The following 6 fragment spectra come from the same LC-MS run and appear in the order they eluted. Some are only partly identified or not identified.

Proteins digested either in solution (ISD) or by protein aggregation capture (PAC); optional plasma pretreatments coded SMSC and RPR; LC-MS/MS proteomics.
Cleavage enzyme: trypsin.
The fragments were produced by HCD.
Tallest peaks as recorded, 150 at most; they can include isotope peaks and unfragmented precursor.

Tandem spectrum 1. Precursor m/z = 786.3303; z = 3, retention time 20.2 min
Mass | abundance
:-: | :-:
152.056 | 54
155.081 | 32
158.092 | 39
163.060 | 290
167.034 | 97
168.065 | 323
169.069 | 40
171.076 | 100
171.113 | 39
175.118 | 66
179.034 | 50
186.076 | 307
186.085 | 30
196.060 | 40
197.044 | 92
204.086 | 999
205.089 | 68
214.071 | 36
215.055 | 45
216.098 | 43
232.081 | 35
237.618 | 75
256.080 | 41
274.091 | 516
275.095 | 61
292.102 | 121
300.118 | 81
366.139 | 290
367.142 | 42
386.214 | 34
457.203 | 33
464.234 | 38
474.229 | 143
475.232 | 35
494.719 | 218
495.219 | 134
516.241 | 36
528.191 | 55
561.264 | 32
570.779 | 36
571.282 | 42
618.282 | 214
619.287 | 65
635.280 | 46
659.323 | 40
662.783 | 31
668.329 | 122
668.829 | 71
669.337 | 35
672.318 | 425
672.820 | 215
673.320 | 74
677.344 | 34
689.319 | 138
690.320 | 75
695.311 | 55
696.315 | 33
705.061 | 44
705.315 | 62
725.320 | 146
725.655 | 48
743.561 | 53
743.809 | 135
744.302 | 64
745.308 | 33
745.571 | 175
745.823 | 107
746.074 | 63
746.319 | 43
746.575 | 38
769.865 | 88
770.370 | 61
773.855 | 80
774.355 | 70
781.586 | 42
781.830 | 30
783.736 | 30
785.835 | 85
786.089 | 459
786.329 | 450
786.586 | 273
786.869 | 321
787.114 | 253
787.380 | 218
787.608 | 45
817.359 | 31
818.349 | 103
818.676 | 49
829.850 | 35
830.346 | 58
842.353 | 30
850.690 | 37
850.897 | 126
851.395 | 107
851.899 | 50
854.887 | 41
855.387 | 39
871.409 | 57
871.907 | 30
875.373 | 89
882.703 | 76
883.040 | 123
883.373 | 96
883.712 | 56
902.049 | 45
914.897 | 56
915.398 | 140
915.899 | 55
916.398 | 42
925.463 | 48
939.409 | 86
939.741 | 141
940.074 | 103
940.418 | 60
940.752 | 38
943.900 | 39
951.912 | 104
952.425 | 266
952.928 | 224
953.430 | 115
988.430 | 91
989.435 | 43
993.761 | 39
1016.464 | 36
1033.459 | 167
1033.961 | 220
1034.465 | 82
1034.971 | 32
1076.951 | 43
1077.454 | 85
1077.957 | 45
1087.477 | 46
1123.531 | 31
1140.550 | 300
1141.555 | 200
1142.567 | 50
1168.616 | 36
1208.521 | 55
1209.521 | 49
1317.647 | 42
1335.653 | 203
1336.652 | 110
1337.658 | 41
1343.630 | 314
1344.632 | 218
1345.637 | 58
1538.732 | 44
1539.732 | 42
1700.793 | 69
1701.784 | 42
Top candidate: NTTFNVESTK with an N-glycan of about 1216 Da, composition not settled
Confidence in the match: 90%
Lower-ranked matches: none
Precursor neutral mass: 2355.969 Da
Marked peaks:
m/z 168.07: HexNAc-2H2O
m/z 169.07: HexNAc-2H2O isotope
m/z 186.08: HexNAc-H2O
m/z 204.09: HexNAc
m/z 205.09: HexNAc isotope
m/z 216.10: b2
m/z 300.12: b3-NH3
m/z 366.14: HexHexNAc
m/z 367.14: HexHexNAc isotope
m/z 464.23: y4
m/z 516.24: Y2+++
m/z 528.19: Hex2HexNAc
m/z 570.78: Y0++
m/z 571.28: Y0++ isotope
m/z 672.32: Y1++
m/z 672.82: Y1++ isotope
m/z 673.32: Y1++ 2nd isotope
m/z 677.34: y6
m/z 773.86: Y2++
m/z 774.36: Y2++ isotope
m/z 786.33: precursor+++
m/z 854.89: Y3++
m/z 855.39: Y3++ isotope
m/z 925.46: y8
m/z 1140.55: Y0
m/z 1141.56: Y0 isotope
m/z 1142.57: Y0 2nd isotope
m/z 1343.63: Y1
m/z 1344.63: Y1 isotope
m/z 1345.64: Y1 2nd isotope

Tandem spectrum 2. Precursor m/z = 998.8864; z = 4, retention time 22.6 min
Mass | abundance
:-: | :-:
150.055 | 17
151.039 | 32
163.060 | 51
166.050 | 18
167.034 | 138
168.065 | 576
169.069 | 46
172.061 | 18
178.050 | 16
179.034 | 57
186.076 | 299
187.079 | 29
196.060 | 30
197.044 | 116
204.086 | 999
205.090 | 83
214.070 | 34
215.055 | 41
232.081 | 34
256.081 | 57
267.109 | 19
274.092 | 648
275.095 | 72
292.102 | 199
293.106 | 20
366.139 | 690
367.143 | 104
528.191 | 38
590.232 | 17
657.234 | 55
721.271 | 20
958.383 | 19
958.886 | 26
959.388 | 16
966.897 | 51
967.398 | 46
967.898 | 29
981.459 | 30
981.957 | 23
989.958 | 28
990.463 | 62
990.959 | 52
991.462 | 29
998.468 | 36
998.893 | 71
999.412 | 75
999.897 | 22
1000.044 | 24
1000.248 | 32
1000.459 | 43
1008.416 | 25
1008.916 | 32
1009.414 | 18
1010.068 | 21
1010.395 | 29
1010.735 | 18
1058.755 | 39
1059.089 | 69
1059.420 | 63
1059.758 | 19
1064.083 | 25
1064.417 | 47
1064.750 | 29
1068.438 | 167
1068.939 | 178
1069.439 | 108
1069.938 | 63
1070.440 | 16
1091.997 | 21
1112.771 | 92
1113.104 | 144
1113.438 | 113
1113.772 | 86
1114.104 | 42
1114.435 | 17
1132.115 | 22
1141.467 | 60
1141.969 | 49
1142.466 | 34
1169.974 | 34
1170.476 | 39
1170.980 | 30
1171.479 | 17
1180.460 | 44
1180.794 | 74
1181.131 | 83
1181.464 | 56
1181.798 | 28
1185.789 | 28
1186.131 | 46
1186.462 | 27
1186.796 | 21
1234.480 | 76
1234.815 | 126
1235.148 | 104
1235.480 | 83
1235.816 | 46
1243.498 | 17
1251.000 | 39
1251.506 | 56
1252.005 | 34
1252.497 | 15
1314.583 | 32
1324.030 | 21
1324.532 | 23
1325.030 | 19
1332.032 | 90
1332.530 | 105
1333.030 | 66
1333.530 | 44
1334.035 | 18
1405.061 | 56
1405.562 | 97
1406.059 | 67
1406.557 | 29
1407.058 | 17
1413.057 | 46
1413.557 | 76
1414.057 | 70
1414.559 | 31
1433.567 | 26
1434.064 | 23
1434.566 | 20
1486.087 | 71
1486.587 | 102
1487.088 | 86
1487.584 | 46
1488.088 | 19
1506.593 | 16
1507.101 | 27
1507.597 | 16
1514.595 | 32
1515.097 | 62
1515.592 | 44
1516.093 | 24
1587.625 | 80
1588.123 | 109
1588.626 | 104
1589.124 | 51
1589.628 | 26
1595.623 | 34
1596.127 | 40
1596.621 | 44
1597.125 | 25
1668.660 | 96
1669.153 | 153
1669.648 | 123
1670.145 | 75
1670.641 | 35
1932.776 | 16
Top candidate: HEEGHMLN[+2059.7349]C[+57.0215]TC[+57.0215]FGQGR
Confidence in the match: 90%
Lower-ranked matches: none
PTMs: an N-glycan of composition HexNAc4Hex5Fuc1NeuAc1 on N8, carbamidomethylation on C9 and carbamidomethylation on C11
Calculated mass: 3991.5175 Da
Bonds covered: 3 of 15
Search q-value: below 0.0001
Precursor neutral mass: 3991.516 Da
Residues the ladder does not order: H1-E2, E3-H5, L7-R16
Marked peaks:
m/z 168.07: HexNAc-2H2O
m/z 169.07: HexNAc-2H2O isotope
m/z 186.08: HexNAc-H2O
m/z 187.08: HexNAc-H2O isotope
m/z 204.09: HexNAc
m/z 205.09: HexNAc isotope
m/z 267.11: b2
m/z 274.09: NeuAc-H2O
m/z 275.10: NeuAc-H2O isotope
m/z 292.10: NeuAc
m/z 293.11: NeuAc isotope
m/z 366.14: HexHexNAc
m/z 367.14: HexHexNAc isotope
m/z 528.19: Hex2HexNAc
m/z 590.23: b5
m/z 657.23: HexHexNAcNeuAc
m/z 721.27: b6
m/z 966.90: Y0++
m/z 967.40: Y0++ isotope
m/z 967.90: Y0++ 2nd isotope
m/z 998.89: precursor++++
m/z 1068.44: Y1++
m/z 1068.94: Y1++ isotope
m/z 1069.44: Y1++ 2nd isotope
m/z 1069.94: Y1++ 3rd isotope
m/z 1141.47: Y1+Fuc++
m/z 1141.97: Y1+Fuc++ isotope
m/z 1142.47: Y1+Fuc++ 2nd isotope
m/z 1169.97: Y2++
m/z 1170.48: Y2++ isotope
m/z 1170.98: Y2++ 2nd isotope
m/z 1171.48: Y2++ 3rd isotope
m/z 1251.00: Y3++
m/z 1251.51: Y3++ isotope
m/z 1252.01: Y3++ 2nd isotope
m/z 1252.50: Y3++ 3rd isotope
m/z 1332.03: Y4++
m/z 1332.53: Y4++ isotope
m/z 1333.03: Y4++ 2nd isotope
m/z 1333.53: Y4++ 3rd isotope
m/z 1413.06: Y5++
m/z 1413.56: Y5++ isotope
m/z 1414.06: Y5++ 2nd isotope
m/z 1414.56: Y5++ 3rd isotope
m/z 1932.78: Y0

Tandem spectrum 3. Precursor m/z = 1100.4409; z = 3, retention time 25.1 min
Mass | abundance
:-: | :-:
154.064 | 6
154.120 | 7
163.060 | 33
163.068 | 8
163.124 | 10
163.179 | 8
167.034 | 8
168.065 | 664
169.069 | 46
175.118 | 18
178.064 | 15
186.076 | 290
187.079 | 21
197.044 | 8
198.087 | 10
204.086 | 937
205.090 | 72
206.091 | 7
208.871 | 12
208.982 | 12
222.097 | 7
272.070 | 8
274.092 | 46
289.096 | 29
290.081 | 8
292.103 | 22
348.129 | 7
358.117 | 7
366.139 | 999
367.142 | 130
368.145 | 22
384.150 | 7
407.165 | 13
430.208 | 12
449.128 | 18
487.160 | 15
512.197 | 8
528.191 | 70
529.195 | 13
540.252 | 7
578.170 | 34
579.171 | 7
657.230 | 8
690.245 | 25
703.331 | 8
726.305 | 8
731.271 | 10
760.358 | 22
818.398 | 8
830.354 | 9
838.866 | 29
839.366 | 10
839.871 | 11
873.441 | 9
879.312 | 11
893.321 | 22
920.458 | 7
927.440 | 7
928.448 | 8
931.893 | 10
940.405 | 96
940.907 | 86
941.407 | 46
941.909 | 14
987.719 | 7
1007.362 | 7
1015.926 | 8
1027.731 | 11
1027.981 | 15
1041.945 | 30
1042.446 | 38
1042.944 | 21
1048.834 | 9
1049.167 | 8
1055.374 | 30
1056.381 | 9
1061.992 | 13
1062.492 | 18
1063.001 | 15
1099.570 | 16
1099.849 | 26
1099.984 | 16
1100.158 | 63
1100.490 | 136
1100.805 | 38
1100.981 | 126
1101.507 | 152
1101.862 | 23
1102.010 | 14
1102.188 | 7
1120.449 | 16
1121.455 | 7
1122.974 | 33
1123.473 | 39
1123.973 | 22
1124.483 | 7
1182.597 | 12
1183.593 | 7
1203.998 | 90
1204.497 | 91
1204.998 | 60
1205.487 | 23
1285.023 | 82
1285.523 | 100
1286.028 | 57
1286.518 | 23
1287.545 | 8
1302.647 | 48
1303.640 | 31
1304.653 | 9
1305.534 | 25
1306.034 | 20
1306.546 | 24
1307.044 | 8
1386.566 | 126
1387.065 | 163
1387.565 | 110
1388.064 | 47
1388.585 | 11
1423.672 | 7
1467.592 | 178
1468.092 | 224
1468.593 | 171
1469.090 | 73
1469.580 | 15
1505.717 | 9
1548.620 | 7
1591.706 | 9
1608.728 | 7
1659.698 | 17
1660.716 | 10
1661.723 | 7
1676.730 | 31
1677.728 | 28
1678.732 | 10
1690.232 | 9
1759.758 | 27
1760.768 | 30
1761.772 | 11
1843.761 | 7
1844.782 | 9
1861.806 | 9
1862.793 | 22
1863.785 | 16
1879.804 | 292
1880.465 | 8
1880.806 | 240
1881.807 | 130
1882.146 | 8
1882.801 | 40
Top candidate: C[+57.0215]QC[+57.0215]EPGFQLGPNNR, glycosylated (about 1623 Da of glycan, composition uncertain)
Confidence in the match: 90%
Lower-ranked matches: none
Precursor neutral mass: 3298.301 Da
Marked peaks:
m/z 168.07: HexNAc-2H2O
m/z 169.07: HexNAc-2H2O isotope
m/z 175.12: y1
m/z 186.08: HexNAc-H2O
m/z 187.08: HexNAc-H2O isotope
m/z 204.09: HexNAc
m/z 205.09: HexNAc isotope
m/z 206.09: HexNAc 2nd isotope
m/z 272.07: int. C[+57.0215]E-H2O
m/z 289.10: b2
m/z 290.08: int. C[+57.0215]E
m/z 366.14: HexHexNAc
m/z 367.14: HexHexNAc isotope
m/z 368.15: HexHexNAc 2nd isotope
m/z 430.21: int. PGFQ
m/z 449.13: b3
m/z 528.19: Hex2HexNAc
m/z 529.20: Hex2HexNAc isotope
m/z 578.17: b4
m/z 579.17: b4 isotope
m/z 838.87: Y0++
m/z 839.37: Y0++ isotope
m/z 839.87: Y0++ 2nd isotope
m/z 879.31: b7
m/z 940.41: Y1++
m/z 940.91: Y1++ isotope
m/z 941.41: Y1++ 2nd isotope
m/z 941.91: Y1++ 3rd isotope
m/z 1041.95: Y2++
m/z 1042.45: Y2++ isotope
m/z 1042.94: Y2++ 2nd isotope
m/z 1120.45: b9
m/z 1121.46: b9 isotope
m/z 1122.97: Y3++
m/z 1123.47: Y3++ isotope
m/z 1123.97: Y3++ 2nd isotope
m/z 1124.48: Y3++ 3rd isotope
m/z 1204.00: Y4++
m/z 1204.50: Y4++ isotope
m/z 1205.00: Y4++ 2nd isotope
m/z 1285.02: Y5++
m/z 1285.52: Y5++ isotope
m/z 1286.03: Y5++ 2nd isotope
m/z 1676.73: Y0
m/z 1677.73: Y0 isotope
m/z 1678.73: Y0 2nd isotope
m/z 1879.80: Y1
m/z 1880.81: Y1 isotope
m/z 1881.81: Y1 2nd isotope
m/z 1882.80: Y1 3rd isotope

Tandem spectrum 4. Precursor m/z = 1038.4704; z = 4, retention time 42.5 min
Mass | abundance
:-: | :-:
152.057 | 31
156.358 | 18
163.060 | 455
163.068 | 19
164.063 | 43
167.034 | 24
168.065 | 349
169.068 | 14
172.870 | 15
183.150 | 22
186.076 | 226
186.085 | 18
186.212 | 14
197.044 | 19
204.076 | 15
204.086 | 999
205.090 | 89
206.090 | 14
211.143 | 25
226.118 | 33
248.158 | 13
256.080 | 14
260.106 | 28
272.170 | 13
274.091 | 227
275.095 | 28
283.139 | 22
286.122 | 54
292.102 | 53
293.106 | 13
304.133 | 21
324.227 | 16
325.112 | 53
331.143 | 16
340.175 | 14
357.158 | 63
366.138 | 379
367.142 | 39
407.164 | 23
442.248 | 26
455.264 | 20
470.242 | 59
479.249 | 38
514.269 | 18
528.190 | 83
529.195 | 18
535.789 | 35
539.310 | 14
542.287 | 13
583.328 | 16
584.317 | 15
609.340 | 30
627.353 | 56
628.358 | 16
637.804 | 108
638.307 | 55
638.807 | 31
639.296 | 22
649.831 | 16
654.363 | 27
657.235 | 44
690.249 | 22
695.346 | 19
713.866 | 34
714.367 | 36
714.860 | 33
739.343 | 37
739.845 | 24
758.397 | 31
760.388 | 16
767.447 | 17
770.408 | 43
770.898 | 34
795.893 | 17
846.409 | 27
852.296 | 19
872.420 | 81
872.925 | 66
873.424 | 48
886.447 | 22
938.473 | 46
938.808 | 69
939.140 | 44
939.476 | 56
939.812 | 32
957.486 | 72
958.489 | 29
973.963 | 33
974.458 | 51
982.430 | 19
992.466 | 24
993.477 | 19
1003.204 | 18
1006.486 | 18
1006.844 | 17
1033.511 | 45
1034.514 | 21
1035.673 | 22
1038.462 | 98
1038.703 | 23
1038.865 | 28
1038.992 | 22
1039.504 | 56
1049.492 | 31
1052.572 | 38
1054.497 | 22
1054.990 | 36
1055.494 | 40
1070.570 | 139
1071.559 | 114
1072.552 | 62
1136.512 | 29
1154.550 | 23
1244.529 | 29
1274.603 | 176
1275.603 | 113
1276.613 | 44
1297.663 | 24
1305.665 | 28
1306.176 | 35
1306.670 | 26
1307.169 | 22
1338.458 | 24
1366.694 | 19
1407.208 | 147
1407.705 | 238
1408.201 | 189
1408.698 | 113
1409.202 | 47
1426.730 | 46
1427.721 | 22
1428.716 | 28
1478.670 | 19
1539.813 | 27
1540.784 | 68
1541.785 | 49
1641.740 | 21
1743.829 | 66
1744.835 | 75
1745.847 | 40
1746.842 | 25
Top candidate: MATPLLMQALPMGALPQGPMQNATK, glycosylated (about 1541 Da of glycan, composition uncertain)
Confidence in the match: 90%
Lower-ranked matches: none
Precursor neutral mass: 4149.852 Da
Marked peaks:
m/z 168.07: HexNAc-2H2O
m/z 169.07: HexNAc-2H2O isotope
m/z 183.15: int. PL-CO
m/z 186.08: HexNAc-H2O
m/z 186.09: int. QG
m/z 204.09: HexNAc
m/z 205.09: HexNAc isotope
m/z 211.14: int. PL
m/z 226.12: int. PQ
m/z 248.16: y2
m/z 260.11: int. MQ
m/z 283.14: int. PQG
m/z 286.12: b3-H2O
m/z 304.13: b3
m/z 324.23: int. PLL
m/z 331.14: int. MQA
m/z 357.16: int. PMQ
m/z 366.14: HexHexNAc
m/z 367.14: HexHexNAc isotope
m/z 455.26: int. PLLM
m/z 470.24: int. PMGAL
m/z 514.27: b5
m/z 528.19: Hex2HexNAc
m/z 529.20: Hex2HexNAc isotope
m/z 583.33: int. PLLMQ
m/z 609.34: b6-H2O
m/z 627.35: b6
m/z 628.36: b6 isotope
m/z 639.30: int. PQGPMQ
m/z 654.36: int. PLLMQA
m/z 758.40: b7
m/z 770.90: y15++
m/z 846.41: y8
m/z 886.45: b8
m/z 938.47: Y1+++
m/z 938.81: Y1+++ isotope
m/z 939.14: Y1+++ 2nd isotope
m/z 939.48: Y1+++ 3rd isotope
m/z 957.49: b9
m/z 958.49: b9 isotope
m/z 974.46: y9
m/z 1038.46: precursor++++
m/z 1052.57: b10-H2O
m/z 1054.50: y10-NH3
m/z 1070.57: b10
m/z 1305.67: Y0++
m/z 1306.18: Y0++ isotope
m/z 1306.67: Y0++ 2nd isotope
m/z 1307.17: Y0++ 3rd isotope
m/z 1407.21: Y1++
m/z 1407.71: Y1++ isotope
m/z 1408.20: Y1++ 2nd isotope
m/z 1408.70: Y1++ 3rd isotope
m/z 1426.73: b14
m/z 1539.81: b15
m/z 1540.78: y15
m/z 1541.79: y15 isotope

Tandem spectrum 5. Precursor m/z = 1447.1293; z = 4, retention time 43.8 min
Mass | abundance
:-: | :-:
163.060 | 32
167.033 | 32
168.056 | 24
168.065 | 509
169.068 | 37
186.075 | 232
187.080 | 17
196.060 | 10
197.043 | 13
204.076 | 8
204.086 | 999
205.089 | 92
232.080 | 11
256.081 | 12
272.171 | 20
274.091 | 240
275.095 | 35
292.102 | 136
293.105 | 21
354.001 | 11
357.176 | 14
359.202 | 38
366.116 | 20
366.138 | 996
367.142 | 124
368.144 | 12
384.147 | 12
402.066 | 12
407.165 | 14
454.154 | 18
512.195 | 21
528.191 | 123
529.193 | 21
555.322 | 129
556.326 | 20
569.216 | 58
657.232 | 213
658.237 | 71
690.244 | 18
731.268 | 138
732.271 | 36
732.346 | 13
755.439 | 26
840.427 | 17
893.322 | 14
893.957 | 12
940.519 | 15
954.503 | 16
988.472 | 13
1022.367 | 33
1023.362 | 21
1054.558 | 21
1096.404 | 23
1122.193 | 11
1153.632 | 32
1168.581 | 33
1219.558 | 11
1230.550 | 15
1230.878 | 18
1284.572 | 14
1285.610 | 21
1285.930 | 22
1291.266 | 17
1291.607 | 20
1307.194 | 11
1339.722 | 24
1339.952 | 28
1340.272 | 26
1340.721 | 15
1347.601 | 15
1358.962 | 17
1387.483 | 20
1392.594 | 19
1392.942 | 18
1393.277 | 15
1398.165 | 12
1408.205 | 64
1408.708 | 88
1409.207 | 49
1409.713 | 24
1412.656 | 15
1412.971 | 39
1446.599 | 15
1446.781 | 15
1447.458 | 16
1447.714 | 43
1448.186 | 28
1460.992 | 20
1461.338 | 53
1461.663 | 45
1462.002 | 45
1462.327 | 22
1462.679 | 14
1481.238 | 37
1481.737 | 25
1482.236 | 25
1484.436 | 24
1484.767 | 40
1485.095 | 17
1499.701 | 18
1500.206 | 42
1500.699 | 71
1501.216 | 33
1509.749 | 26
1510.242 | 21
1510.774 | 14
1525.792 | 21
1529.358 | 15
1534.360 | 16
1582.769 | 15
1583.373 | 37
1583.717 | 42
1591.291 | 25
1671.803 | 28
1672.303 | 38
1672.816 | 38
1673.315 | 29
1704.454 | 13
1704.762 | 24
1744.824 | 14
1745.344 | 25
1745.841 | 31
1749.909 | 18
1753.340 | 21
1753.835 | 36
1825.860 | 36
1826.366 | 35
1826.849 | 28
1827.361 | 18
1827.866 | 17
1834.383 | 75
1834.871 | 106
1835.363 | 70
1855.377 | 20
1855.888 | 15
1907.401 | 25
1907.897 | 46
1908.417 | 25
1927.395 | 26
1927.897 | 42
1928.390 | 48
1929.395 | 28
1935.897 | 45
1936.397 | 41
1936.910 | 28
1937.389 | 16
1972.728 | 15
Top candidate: DAVAFTC[+57.0215]EPEVQNTTYLWWVNGQSLPVSPR plus an N-glycan near 2321 Da; its composition is open
Confidence in the match: 90%
Lower-ranked matches: none
Precursor neutral mass: 5784.488 Da
Marked peaks:
m/z 168.07: HexNAc-2H2O
m/z 169.07: HexNAc-2H2O isotope
m/z 186.08: HexNAc-H2O
m/z 187.08: HexNAc-H2O isotope
m/z 204.09: HexNAc
m/z 205.09: HexNAc isotope
m/z 272.17: y2
m/z 357.18: b4
m/z 359.20: y3
m/z 366.14: HexHexNAc
m/z 367.14: HexHexNAc isotope
m/z 368.14: HexHexNAc 2nd isotope
m/z 512.20: HexHexNAcFuc
m/z 528.19: Hex2HexNAc
m/z 529.19: Hex2HexNAc isotope
m/z 555.32: y5
m/z 556.33: y5 isotope
m/z 755.44: y7
m/z 940.52: y9
m/z 1054.56: y10
m/z 1153.63: y11
m/z 1339.72: y12
m/z 1340.72: y12 isotope
m/z 1347.60: b12
m/z 1525.79: y13
m/z 1834.38: Y1++
m/z 1834.87: Y1++ isotope
m/z 1835.36: Y1++ 2nd isotope
m/z 1907.40: Y1+Fuc++
m/z 1907.90: Y1+Fuc++ isotope
m/z 1935.90: Y2++
m/z 1936.40: Y2++ isotope
m/z 1936.91: Y2++ 2nd isotope

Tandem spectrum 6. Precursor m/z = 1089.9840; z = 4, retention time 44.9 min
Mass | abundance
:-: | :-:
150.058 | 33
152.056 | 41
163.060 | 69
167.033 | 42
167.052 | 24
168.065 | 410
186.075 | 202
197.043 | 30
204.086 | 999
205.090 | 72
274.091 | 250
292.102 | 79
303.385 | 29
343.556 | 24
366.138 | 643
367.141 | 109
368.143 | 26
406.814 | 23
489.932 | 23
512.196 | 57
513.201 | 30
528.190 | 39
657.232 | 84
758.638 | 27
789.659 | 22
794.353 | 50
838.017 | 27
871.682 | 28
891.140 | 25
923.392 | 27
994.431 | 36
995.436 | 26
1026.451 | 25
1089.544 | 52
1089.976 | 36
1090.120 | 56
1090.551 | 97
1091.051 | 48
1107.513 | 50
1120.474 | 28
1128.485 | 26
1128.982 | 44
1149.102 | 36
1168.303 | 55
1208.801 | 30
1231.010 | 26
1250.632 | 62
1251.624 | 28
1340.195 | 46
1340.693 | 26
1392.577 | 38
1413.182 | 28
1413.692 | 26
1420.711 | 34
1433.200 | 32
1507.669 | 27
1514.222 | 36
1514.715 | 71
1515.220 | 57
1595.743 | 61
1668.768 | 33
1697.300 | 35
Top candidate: no confident match
Precursor neutral mass: 4355.907 Da